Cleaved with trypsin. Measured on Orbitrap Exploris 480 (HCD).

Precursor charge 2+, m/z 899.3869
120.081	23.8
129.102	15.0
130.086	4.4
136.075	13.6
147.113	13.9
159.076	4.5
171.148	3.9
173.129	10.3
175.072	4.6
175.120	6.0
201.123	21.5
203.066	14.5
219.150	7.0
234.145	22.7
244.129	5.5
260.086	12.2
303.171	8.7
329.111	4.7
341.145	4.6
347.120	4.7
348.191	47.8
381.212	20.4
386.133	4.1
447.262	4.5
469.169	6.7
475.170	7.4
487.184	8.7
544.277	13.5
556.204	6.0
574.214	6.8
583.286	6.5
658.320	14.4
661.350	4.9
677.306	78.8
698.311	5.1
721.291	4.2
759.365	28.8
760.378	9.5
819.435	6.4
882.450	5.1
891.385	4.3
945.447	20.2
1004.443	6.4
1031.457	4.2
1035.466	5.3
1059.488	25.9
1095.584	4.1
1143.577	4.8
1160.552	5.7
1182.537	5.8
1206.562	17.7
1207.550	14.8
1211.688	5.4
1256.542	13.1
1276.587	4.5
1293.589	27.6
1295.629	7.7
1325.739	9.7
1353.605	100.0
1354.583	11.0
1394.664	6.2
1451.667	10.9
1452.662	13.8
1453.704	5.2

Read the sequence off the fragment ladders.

The precursor sits at m/z 899.3869 with charge 2+, so the neutral mass is 1796.759 Da.

Take water plus a proton (19.018) as the start and read the y series from the C-terminus:
y1 147.113: +128.095 = K
y2 234.145: +87.032 = S
y3 381.212: +147.067 = F
y4 544.277: +163.065 = Y
y5 658.320: +114.043 = N
y6 759.365: +101.045 = T
y7 945.447: +186.082 = W
y8 1059.488: +114.041 = N
y9 1206.562: +147.074 = F
y10 1293.589: +87.027 = S
y12 1451.667: +158.078 = a mass that would fit A + S, or G + T
The last y ion falls 346.10 short of MH+, which corresponds to a mass that would fit C(+57.02) + W

b ions, from the N-terminus, starting at a proton (1.007):
b2 203.066: +202.059 = a mass that would fit A + M, or D + S
b3 260.086: +57.020 = G
b4 347.120: +87.034 = S

Together the steps give {202.059}GS{158.078}SFNWTNYFSK, with each open stretch written as its mass.

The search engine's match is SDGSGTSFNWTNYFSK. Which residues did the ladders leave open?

202.059 Da is SD, whose residues add up to 202.059.
158.078 Da is GT, whose residues add up to 158.069.
The whole peptide comes to 1796.764 Da, against 1796.759 measured.

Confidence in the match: 0.99
Peaks accounted for:
| m/z | ion |
|---|---|
| 147.11 | y_1 |
| 234.15 | y_2 |
| 381.21 | y_3 |
| 544.28 | y_4 |
| 658.32 | y_5 |
| 759.37 | y_6 |
| 945.45 | y_7 |
| 1059.49 | y_8 |
| 1206.56 | y_9 |
| 1293.59 | y_10 |
| 1451.67 | y_12 |
| 203.07 | b_2 |
| 260.09 | b_3 |
| 347.12 | b_4 |
| 129.10 | y_1-H2O |
| 130.09 | y_1-NH3 |
| 329.11 | b_4-H2O |
| 386.13 | b_5-H2O |
| 487.18 | b_6-H2O |
| 574.21 | b_7-H2O |
| 175.07 | a_2 |
| 159.08 | int GT |
| 120.08 | F immonium |
| 136.08 | Y immonium |
| 1452.66 | y_12+i |